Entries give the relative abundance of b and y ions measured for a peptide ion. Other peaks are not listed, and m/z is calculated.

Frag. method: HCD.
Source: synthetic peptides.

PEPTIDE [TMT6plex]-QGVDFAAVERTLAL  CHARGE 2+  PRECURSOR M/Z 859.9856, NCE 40
[203.139,10] = y2,[358.229,66] = b1,[415.250,49] = b2,[514.319,21] = b3,[573.372,39] = y5,[629.346,100] = b4,[651.854,8] = b10++,[776.414,40] = b5,
[847.451,58] = b6,[872.520,13] = y8,[918.488,79] = b7,[943.557,13] = y9,[1017.557,20] = b8,[1090.625,75] = y10,[1146.599,13] = b9,[1205.652,9] = y11,
[1361.742,23] = y13

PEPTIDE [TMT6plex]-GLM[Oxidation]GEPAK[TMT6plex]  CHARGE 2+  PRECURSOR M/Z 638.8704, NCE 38
[287.192,22] = b1,[376.276,30] = y1,[400.276,29] = b2,[447.313,4] = y2,[544.366,100] = y3,[547.311,6] = b3,[604.333,3] = b4,[673.408,5] = y4,
[730.430,19] = y5,[733.375,17] = b5,[877.465,3] = y6,[901.465,2] = b7,[990.549,1] = y7

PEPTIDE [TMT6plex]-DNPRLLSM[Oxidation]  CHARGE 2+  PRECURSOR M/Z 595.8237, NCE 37
[166.053,27] = y1,[253.085,25] = y2,[345.197,86] = b1,[356.701,77] = b4++,[366.169,2] = y3,[413.243,19] = b5++,[459.240,100] = b2,[469.785,32] = b6++,
[513.301,44] = b7++,[556.293,7] = b3,[712.394,6] = b4,[732.407,11] = y6,[825.478,11] = b5,[846.450,16] = y7,[938.562,4] = b6,[1025.594,4] = b7

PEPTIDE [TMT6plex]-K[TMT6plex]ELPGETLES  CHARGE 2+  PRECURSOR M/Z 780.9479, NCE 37
[106.050,3] = y1,[235.092,3] = y2,[492.318,18] = b5++,[556.839,100] = b6++,[587.428,13] = b1,[607.363,89] = b7++,[663.905,19] = b8++,[716.471,29] = b2,
[728.427,15] = b9++,[732.341,4] = y7,[829.555,22] = b3,[983.629,3] = b5,[1112.672,10] = b6,[1213.719,5] = b7

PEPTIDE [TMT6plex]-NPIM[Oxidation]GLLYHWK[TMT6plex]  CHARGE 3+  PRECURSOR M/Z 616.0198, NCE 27
[344.213,12] = b1,[350.211,65] = y3++,[376.276,46] = y1,[431.742,36] = y4++,[488.284,15] = y5++,[554.350,5] = b3,[562.355,100] = y2,[573.337,5] = y7++,
[642.852,59] = b9++,[699.414,53] = y3,[735.892,17] = b10++,[751.923,11] = y10++,[758.407,21] = b5,[862.477,18] = y4,[871.491,23] = b6,[975.561,7] = y5,
[984.575,26] = b7,[1147.638,19] = b8

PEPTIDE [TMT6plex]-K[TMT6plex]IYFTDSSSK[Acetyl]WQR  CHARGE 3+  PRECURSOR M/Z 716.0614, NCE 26
[175.119,21] = y1,[294.218,19] = b1++,[303.178,6] = y2,[350.760,29] = b2++,[432.291,64] = b3++,[489.257,9] = y3,[505.826,48] = b4++,[556.349,25] = b5++,
[587.428,6] = b1,[613.863,100] = b6++,[657.379,12] = b7++,[744.411,10] = b9++,[746.394,11] = y5,[829.464,18] = b10++,[833.426,7] = y6,[920.458,34] = y7,
[922.503,10] = b11++,[1035.485,11] = y8,[1136.533,10] = y9,[1283.601,11] = y10,[1446.665,6] = y11

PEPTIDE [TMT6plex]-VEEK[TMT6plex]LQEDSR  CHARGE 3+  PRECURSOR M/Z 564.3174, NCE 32
[175.119,3] = y1,[262.151,61] = y2,[329.239,2] = b1,[377.178,2] = y3,[458.281,2] = b2,[472.794,3] = b4++,[529.337,3] = b5++,[552.814,2] = y7++,
[587.324,1] = b3,[593.366,4] = b6++,[617.335,2] = y8++,[657.887,5] = b7++,[681.857,4] = y9++,[715.401,100] = b8++,[758.917,4] = b9++